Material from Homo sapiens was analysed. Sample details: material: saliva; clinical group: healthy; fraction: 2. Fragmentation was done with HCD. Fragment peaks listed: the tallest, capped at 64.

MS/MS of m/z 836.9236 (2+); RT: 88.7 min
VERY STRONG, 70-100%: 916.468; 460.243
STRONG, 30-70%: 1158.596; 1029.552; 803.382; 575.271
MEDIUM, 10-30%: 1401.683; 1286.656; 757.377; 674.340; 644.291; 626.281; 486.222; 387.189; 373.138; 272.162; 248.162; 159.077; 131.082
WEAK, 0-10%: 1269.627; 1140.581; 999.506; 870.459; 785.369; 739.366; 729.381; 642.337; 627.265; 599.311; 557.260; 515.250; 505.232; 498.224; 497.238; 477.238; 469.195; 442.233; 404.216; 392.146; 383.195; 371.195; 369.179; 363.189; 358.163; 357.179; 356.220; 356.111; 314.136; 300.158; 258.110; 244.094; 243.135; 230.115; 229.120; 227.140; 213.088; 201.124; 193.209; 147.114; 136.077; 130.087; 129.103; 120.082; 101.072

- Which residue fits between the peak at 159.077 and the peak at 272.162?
  With a residue mass of 113.084, leucine or isoleucine (L/I) matches the gap of 113.085.

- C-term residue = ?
  Lysine [K].

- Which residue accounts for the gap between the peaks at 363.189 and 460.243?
  Taking the difference yields 97.054, in agreement with proline (P), residue mass 97.053.

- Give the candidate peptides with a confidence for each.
  SALDQEIIEVDPDTK, firm, 99%

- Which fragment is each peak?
  immonium Q = 101.072 | y1-H2O = 129.103 | y1-NH3 = 130.087 | a2 = 131.082 | y1 = 147.114 | b2 = 159.077 | int LD-CO = 201.124 | int DP = 213.088 | int LD = 229.120 | int QE-CO = 230.115 | int EI = 243.135 | int DQ = 244.094 | y2 = 248.162 | int QE = 258.110 | b3 = 272.162 | int ALD = 300.158 | int PDT = 314.136 | int EII = 356.220 | int LDQ = 357.179 | y3 = 363.189 | b4-H2O = 369.179 | int QEI = 371.195 | int DQE = 373.138 | b4 = 387.189 | y4-H2O = 442.233 | y4 = 460.243 | int LDQE = 486.222 | b5-H2O = 497.238 | b5-NH3 = 498.224 | b5 = 515.250 | y5-H2O = 557.260 | y5 = 575.271 | b6-H2O = 626.281 | b6-NH3 = 627.265 | b6 = 644.291 | y6 = 674.340 | a7 = 729.381 | b7-H2O = 739.366 | b7 = 757.377 | y7-H2O = 785.369 | y7 = 803.382 | b8 = 870.459 | y8 = 916.468 | b9 = 999.506 | y9 = 1029.552 | y10-H2O = 1140.581 | y10 = 1158.596 | y11-NH3 = 1269.627 | y11 = 1286.656 | y12 = 1401.683

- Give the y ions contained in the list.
  y1, y2, y3, y4, y5, y6, y7, y8, y9, y10, y11 and y12.

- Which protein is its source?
  Small ribosomal subunit protein eS17 (RPS17, P08708), residues 89 to 103.

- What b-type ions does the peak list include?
  b2, b3, b4, b5, b6, b7, b8 and b9.